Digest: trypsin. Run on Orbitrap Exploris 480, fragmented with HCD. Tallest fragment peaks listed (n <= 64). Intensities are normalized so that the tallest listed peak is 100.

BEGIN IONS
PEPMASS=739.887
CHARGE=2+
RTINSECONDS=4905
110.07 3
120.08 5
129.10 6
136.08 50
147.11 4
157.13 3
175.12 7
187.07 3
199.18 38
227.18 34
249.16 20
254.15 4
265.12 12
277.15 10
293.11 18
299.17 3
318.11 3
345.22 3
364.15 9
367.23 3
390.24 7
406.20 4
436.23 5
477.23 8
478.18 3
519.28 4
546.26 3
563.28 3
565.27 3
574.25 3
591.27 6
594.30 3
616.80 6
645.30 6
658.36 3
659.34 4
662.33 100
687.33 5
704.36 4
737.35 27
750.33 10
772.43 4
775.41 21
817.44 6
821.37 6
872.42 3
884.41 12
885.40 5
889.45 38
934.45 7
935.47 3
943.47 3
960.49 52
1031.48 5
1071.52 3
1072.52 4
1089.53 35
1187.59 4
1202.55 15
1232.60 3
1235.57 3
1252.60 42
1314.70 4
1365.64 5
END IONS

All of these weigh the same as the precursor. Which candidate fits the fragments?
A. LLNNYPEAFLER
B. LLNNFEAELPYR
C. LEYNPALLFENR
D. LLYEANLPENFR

Pick D, LLYEANLPENFR. Ion matches (b and y): 3 for A, 3 for B, 3 for C and 14 for D.

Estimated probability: 0.99
Fragment ions: 120.08 Imm-F; 136.08 Imm-Y; 175.12 y1; 199.18 a2; 227.18 b2; 249.16 internal-LY-CO; 265.12 internal-YE-CO; 277.15 internal-LY; 293.11 internal-YE; 299.17 internal-ANL; 364.15 internal-YEA; 390.24 b3; 406.20 internal-LYE; 436.23 y3; 477.23 internal-LYEA; 519.28 b4; 565.27 y4; 645.30 y5-NH3; 662.33 y5; 687.33 b6-NH3; 704.36 b6; 775.41 y6; 817.44 b7; 872.42 y7-NH3; 889.45 y7; 943.47 y8-NH3; 960.49 y8; 1071.52 y9-H2O; 1072.52 y9-H2O 13C; 1089.53 y9; 1235.57 y10-NH3; 1252.60 y10